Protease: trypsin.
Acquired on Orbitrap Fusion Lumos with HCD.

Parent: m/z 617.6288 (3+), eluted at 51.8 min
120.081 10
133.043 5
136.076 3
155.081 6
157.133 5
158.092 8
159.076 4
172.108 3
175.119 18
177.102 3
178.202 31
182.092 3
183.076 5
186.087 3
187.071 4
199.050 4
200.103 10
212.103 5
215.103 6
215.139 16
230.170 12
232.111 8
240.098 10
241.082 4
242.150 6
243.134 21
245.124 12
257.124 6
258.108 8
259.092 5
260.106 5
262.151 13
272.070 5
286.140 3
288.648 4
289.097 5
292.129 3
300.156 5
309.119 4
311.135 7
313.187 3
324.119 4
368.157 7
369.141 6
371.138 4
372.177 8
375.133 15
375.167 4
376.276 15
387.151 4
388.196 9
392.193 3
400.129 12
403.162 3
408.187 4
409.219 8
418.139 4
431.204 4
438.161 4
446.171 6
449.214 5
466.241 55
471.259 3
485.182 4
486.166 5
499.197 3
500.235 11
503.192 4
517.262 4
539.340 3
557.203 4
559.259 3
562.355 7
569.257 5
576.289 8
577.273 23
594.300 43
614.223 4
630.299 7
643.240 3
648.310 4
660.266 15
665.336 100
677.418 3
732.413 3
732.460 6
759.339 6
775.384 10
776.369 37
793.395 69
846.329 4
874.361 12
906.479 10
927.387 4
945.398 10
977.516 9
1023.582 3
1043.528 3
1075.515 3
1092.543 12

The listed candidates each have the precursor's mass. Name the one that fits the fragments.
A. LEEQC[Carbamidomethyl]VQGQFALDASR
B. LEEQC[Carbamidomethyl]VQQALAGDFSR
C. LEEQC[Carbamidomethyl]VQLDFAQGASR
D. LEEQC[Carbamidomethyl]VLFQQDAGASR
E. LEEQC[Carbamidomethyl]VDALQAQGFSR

Pick E, LEEQC[Carbamidomethyl]VDALQAQGFSR. The counts of b and y ions that match are 8 for A, 9 for B, 8 for C, 8 for D and 17 for E.

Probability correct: 99%
Fragment assignments: 120.081 -> Imm-F; 133.043 -> Imm-C(cam); 158.092 -> y1-17; 159.076 -> int DA-28; 172.108 -> int QA-28; 175.119 -> y1; 186.087 -> int QG; 187.071 -> int DA; 200.103 -> int QA; 215.103 -> int VD; 215.139 -> a2; 232.111 -> int C[Carbamidomethyl]V-28; 240.098 -> int EQ-18; 241.082 -> int EE-18; 242.150 -> int LQ; 243.134 -> b2; 245.124 -> y2-17; 257.124 -> int AQG; 258.108 -> int EQ; 259.092 -> int EE; 260.106 -> int C[Carbamidomethyl]V; 262.151 -> y2; 286.140 -> int VDA; 288.648 -> y5-18(2+); 289.097 -> int QC[Carbamidomethyl]; 292.129 -> int GFS; 300.156 -> int DAL; 313.187 -> int ALQ; 369.141 -> int EEQ-18; 372.177 -> b3; 375.133 -> int C[Carbamidomethyl]VD; 387.151 -> int EEQ; 388.196 -> y7-18(2+); 392.193 -> y3-17; 400.129 -> int EQC[Carbamidomethyl]-18; 409.219 -> y3; 418.139 -> int EQC[Carbamidomethyl]; 446.171 -> int C[Carbamidomethyl]VDA; 449.214 -> y4-17; 466.241 -> y4; 500.235 -> b4; 503.192 -> int QC[Carbamidomethyl]VD; 576.289 -> y5-18; 577.273 -> y5-17; 594.300 -> y5; 643.240 -> b5-17; 648.310 -> y6-17; 660.266 -> b5; 665.336 -> y6; 759.339 -> b6; 775.384 -> y7-18; 776.369 -> y7-17; 793.395 -> y7; 874.361 -> b7; 906.479 -> y8; 927.387 -> b8-18; 945.398 -> b8; 977.516 -> y9; 1075.515 -> y10-17; 1092.543 -> y10